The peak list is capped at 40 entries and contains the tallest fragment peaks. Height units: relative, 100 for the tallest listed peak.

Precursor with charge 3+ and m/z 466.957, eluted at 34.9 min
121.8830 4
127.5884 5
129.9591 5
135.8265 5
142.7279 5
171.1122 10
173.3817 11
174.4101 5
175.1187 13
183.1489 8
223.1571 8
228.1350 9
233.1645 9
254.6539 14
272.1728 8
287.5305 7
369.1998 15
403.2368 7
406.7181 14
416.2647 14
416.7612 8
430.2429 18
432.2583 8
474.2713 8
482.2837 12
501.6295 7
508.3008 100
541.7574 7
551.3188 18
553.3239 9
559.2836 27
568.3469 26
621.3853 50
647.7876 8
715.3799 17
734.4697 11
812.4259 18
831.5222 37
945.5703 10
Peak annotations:
ion	m/z
y1	175.1187
y4	508.3008
y4 2+	254.6539
y5	621.3853
y6	734.4697
y7	831.5222
y7 2+	416.2647
y8	945.5703
b2	171.1122
b6	568.3469
b6-NH3	551.3188
internal LN	228.1350
Match: IGAVLNPIIPVHR
How sure: 0.99
Other candidates: -
Modifications: none | Molecular formula: C65H111N19O15 | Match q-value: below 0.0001 | From protein: Short-chain-fatty-acid--CoA ligase (fadK2, A0A0D8FR44) | Neutral mass: 1397.849 Da | Order not fixed by the main ion series: I1-G2, A3-L5, P10-H12
Probably co-isolated: IFAALAPGVESAPR [z=3] - y2 272.1728, b4 403.2368, y4 430.2429, y5 559.2836, y7 715.3799, y8 812.4259

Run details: Sample origin: Ferrimicrobium acidiphilum DSM 19497. Experimental condition: strain: DSM 19497; material: cells. The proteins were cleaved with trypsin. The measurements used Orbitrap Fusion as the mass spectrometer and HCD for fragmentation.